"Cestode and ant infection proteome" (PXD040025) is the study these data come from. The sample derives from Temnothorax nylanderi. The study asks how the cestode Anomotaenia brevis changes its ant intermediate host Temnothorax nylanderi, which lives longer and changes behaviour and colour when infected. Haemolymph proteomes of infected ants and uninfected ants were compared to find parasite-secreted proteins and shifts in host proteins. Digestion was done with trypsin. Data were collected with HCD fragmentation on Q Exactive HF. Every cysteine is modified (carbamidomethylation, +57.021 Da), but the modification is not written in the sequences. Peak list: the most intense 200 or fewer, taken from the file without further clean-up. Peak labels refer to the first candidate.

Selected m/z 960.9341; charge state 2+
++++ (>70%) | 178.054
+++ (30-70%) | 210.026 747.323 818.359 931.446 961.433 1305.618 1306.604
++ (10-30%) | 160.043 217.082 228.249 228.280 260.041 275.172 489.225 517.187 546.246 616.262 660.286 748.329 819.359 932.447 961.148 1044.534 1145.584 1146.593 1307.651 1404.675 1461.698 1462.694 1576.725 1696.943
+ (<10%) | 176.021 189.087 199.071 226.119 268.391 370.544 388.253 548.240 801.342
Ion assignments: 489.23 -> y4; 546.25 -> y5; 660.29 -> y6; 747.32 -> y7; 818.36 -> y8; 931.45 -> y9; 1044.53 -> y10; 1145.58 -> y11; 1305.62 -> y12; 1404.68 -> y13; 1461.70 -> y14; 1576.73 -> y15; 217.08 -> b2; 517.19 -> b5; 616.26 -> b6; 801.34 -> y8-NH3; 199.07 -> b2-H2O; 189.09 -> a2; 748.33 -> y7 isotope; 819.36 -> y8 isotope; 932.45 -> y9 isotope; 1146.59 -> y11 isotope; 1462.69 -> y14 isotope
Leading candidate: DTQDGVCTIIASNGPGCR
Match confidence: 0.99
Modifications: only the fixed ones
Molecular formula: C75H125N25O30S2
Monoisotopic mass: 1919.8466 Da
Error: +3.7 ppm
Share of listed intensity explained: 53%
Cleavages seen: 13 of 17
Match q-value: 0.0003
Precursor neutral mass: 1919.854 Da